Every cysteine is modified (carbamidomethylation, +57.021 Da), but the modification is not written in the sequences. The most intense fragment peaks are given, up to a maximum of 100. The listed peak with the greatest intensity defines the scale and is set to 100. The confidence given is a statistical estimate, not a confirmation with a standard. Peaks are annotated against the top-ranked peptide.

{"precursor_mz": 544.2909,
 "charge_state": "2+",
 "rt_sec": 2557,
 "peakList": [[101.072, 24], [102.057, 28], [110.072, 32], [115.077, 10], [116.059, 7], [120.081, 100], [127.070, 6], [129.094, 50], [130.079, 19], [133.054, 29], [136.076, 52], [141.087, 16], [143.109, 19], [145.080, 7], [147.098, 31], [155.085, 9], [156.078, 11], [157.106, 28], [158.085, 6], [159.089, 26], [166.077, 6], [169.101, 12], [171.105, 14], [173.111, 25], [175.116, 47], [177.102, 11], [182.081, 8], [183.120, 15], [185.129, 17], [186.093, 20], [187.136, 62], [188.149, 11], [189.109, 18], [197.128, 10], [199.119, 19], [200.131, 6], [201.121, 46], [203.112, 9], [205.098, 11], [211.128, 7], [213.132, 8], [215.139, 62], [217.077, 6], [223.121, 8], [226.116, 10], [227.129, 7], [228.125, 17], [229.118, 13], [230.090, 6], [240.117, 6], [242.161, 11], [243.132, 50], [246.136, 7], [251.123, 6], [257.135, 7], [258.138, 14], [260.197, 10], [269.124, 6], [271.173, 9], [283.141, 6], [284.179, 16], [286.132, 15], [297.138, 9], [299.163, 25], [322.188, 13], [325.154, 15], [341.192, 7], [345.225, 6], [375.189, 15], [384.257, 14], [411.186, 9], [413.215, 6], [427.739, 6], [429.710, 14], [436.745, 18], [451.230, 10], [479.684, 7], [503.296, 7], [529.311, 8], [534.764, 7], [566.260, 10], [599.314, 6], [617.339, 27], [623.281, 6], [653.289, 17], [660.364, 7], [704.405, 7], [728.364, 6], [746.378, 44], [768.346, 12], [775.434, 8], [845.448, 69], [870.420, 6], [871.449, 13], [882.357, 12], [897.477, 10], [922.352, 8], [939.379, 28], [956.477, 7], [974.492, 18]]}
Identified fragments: y1 +R (175.12), y4 +QSL (503.30), y5 +N (617.34), y6 +E (746.38), y7 +V (845.45), y8 +E (974.49), b2 +LE (243.13), y2-17 (271.17), y6-18 (728.36), y8-18 (956.48), a2 (215.14), immonium Q (101.07)
Leading candidate: LEVENQSLR
Confidence: 0.99
Other candidates: none
Modifications: none
Molecular formula: C45H78N14O17
Theoretical neutral mass: 1086.5669 Da
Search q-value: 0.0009
Protein's organism: Homo sapiens
Precursor neutral mass: 1086.567 Da

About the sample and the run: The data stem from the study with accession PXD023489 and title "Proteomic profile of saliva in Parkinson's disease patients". The specimen is from Homo sapiens. Recorded for this sample: material: saliva. The enzyme used for digestion was trypsin. Recorded on Q Exactive.